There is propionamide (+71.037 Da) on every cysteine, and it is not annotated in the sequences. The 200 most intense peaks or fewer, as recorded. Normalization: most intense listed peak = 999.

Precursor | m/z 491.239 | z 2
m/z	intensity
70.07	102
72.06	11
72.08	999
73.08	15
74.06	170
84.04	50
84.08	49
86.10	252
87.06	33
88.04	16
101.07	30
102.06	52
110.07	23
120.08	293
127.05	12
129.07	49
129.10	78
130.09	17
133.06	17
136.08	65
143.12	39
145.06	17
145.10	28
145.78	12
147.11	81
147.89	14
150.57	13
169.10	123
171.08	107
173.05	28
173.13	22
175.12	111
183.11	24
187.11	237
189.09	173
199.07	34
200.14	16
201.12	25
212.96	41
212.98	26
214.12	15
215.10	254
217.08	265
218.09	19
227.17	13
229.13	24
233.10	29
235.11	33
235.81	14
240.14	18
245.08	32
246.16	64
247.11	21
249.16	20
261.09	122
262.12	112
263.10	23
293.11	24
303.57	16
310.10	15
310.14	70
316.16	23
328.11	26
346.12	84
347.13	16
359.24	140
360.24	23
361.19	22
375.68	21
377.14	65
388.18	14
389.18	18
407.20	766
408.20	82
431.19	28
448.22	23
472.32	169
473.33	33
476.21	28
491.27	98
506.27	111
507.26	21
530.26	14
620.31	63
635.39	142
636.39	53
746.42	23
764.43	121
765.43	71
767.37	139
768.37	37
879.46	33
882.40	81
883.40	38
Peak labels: 147.11 (y(1) +K), 310.14 (y(2) +M[+31.9898]), 407.20 (y(3) +P), 506.27 (y(4) +V), 620.31 (y(5) +N), 767.37 (y(6) +F), 882.40 (y(7) +D), 215.10 (b(2) +VD), 476.21 (b(4) +FN), 129.10 (y(1)-H2O), 130.09 (y(1)-NH3), 293.11 (y(2)-NH3), 389.18 (y(3)-H2O), 375.68 (y(6)-NH3++), 187.11 (a(2)), 448.22 (a(4)), 214.12 (internal-NV), 233.10 (internal-PM[+31.9898]-CO), 235.11 (internal-DF-CO), 261.09 (internal-PM[+31.9898]), 262.12 (internal-FN), 263.10 (internal-DF), 361.19 (internal-FNV), 377.14 (internal-DFN), 70.07 (imm(P)), 72.08 (imm(V)), 84.08 (imm(K-NH3)), 87.06 (imm(N)), 88.04 (imm(D)), 120.08 (imm(F)), 73.08 (imm(V) M+1), 408.20 (y(3) M+1), 768.37 (y(6) M+1), 883.40 (y(7) M+1)
Putative peptide: VDFNVPM[+31.9898]K
Estimated confidence: fairly confident
Elemental formula: C43H68N10O14S
Explained intensity: 56%
Bonds covered: 7 of 7
Neutral mass: 980.463 Da
Order taken from the database: none

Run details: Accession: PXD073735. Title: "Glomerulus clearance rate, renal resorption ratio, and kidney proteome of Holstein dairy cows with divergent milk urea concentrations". The sample originates from Bos taurus. Conditions of this sample: strain: German Holstein; material: kidney cortex and medulla; medium: total mixed ration, 15% crude protein. Digestion was done with trypsin. Run on Q Exactive HF.